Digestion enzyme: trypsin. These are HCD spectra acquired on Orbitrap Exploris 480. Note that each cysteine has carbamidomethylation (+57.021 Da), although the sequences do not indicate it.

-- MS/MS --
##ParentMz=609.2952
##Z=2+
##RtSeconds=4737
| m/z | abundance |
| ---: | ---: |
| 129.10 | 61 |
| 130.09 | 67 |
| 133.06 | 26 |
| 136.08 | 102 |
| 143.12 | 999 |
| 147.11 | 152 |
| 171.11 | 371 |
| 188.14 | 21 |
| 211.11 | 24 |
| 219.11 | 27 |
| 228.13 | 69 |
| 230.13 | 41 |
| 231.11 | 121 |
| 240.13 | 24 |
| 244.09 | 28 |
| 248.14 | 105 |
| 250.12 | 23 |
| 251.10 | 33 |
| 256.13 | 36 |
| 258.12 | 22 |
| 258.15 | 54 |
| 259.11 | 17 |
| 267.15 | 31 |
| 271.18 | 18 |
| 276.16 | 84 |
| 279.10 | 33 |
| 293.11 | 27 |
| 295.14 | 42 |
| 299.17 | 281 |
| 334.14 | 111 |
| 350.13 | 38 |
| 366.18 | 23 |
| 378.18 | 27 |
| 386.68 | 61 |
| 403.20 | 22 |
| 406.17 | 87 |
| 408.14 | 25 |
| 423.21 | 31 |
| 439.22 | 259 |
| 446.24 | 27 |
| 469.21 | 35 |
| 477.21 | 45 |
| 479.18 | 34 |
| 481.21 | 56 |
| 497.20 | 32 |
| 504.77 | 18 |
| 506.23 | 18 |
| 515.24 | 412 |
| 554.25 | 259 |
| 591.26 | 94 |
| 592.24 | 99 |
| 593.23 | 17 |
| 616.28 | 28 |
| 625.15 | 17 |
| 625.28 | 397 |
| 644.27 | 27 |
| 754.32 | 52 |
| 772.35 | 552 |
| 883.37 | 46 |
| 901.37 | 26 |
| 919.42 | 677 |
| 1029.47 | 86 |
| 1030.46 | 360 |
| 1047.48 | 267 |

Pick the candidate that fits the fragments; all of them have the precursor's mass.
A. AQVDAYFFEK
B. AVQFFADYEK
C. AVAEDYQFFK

Choice B, AVQFFADYEK. Matched b and y ions stand at 3 for A, 11 for B and 3 for C.

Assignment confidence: firm, 99%
Fragment matches:
* 129.10 = y(1)-H2O
* 130.09 = y(1)-NH3
* 136.08 = immonium Y
* 143.12 = a(2)
* 147.11 = y(1)
* 171.11 = b(2)
* 219.11 = int(FA)
* 228.13 = int(VQ)
* 251.10 = int(DY-CO)
* 258.15 = y(2)-H2O
* 267.15 = int(FF-CO)
* 271.18 = a(3)
* 279.10 = int(DY)
* 293.11 = int(YE)
* 295.14 = int(FF)
* 299.17 = b(3)
* 334.14 = int(FAD)
* 350.13 = int(ADY)
* 366.18 = int(FFA)
* 386.68 = y(6)²⁺
* 408.14 = int(DYE)
* 439.22 = y(3)
* 446.24 = b(4)
* 481.21 = int(FFAD)
* 497.20 = int(FADY)
* 515.24 = y(8)-H2O²⁺
* 554.25 = y(4)
* 625.28 = y(5)
* 772.35 = y(6)
* 919.42 = y(7)
* 1029.47 = y(8)-H2O
* 1030.46 = y(8)-NH3
* 1047.48 = y(8)